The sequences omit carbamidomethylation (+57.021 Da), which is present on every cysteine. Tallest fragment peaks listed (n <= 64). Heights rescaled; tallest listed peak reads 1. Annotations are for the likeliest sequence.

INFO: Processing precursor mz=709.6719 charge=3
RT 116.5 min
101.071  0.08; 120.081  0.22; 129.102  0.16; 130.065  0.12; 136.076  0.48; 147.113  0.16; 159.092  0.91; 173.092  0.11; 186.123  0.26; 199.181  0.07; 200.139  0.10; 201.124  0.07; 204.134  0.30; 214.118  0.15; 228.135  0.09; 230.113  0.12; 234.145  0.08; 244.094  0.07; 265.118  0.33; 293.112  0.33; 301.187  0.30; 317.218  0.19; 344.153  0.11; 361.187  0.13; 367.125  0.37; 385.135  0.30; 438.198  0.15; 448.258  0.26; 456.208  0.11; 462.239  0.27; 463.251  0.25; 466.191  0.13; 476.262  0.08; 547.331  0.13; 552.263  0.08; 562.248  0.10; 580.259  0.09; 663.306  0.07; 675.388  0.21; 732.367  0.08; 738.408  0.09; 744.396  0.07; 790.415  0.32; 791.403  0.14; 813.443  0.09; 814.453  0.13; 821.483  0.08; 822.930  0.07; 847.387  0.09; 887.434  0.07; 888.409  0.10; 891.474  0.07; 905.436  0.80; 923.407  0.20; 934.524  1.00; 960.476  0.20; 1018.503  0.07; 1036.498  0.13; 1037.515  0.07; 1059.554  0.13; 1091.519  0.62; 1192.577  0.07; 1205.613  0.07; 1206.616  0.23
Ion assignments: y(1) +K at 147.113; y(2) +G at 204.134; y(3) +L at 317.218; y(4) +M at 448.258; y(5) +V at 547.331; y(7) +GA at 675.388; y(8) +D at 790.415; y(9) +D at 905.436; y(10) +W at 1091.519; b(2) +YE at 293.112; b(5) +STV at 580.259; b(8) +TQN at 923.407; b(9) +L at 1036.498; y(1)-H2O at 129.102; y(2)-H2O at 186.123; y(9)-H2O at 887.434; y(9)-NH3 at 888.409; b(5)-H2O at 562.248; b(6)-H2O at 663.306; a(2) at 265.118; a(5) at 552.263; int NL-CO at 200.139; int TV at 201.124; int NL at 228.135; int TQ at 230.113; int DGA at 244.094; imm(Q) at 101.071; imm(Y) at 136.076; imm(W) at 159.092
Best hit: YESTVTQNLWDDGAVMLGK
Probability: 99%
Other contenders: nothing close
PTMs: none
Molecular formula: C93H143N23O32S
Calculated monoisotopic mass: 2125.9990 Da
Backbone bonds with an ion: 12 of 18
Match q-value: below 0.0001
Residues whose order the peaks leave open: Y1-E2, S3-V5, T6-N8, G13-A14
Likely also present: NVFVLDGGLDGWK, 2+, precursor 710.37. Ions: b(2) at 214.118; b(3) at 361.187; y(7) at 732.367; y(9) at 960.476; y(11) at 1206.616

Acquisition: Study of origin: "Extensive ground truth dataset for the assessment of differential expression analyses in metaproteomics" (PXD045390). Enzymatic digestion was performed using trypsin. For these measurements the instrument was Orbitrap Exploris 480 and fragmentation was done by HCD.